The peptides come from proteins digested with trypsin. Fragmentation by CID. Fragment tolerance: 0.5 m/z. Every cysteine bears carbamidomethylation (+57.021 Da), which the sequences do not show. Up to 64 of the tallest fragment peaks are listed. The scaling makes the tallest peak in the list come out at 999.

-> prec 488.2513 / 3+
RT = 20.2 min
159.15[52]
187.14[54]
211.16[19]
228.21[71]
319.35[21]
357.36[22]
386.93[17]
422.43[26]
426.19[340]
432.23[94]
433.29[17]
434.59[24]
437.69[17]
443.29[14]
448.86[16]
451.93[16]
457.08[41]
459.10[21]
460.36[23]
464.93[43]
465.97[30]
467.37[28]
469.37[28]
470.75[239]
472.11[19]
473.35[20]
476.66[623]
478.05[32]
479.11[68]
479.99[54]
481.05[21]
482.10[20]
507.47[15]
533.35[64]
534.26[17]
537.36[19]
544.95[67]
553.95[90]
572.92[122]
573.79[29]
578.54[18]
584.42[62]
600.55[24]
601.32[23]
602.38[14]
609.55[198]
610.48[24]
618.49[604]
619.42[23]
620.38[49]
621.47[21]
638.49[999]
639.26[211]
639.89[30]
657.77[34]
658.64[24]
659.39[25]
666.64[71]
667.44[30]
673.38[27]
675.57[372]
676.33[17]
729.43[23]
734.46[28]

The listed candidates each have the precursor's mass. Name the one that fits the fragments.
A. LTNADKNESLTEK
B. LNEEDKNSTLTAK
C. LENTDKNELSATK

Answer: B
b and y ion matches: 3 for A, 16 for B and 7 for C.

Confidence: very strong, 99%
Explained peaks: 228.21 -> b_2, 319.35 -> y_3, 432.23 -> y_4, 433.29 -> y_4 isotope, 533.35 -> y_5, 534.26 -> y_5 isotope, 553.95 -> y_10 2+, 572.92 -> b_10 2+, 609.55 -> y_11-H2O 2+, 618.49 -> y_11 2+, 620.38 -> y_6, 621.47 -> y_6 isotope, 675.57 -> y_12 2+, 729.43 -> b_6, 734.46 -> y_7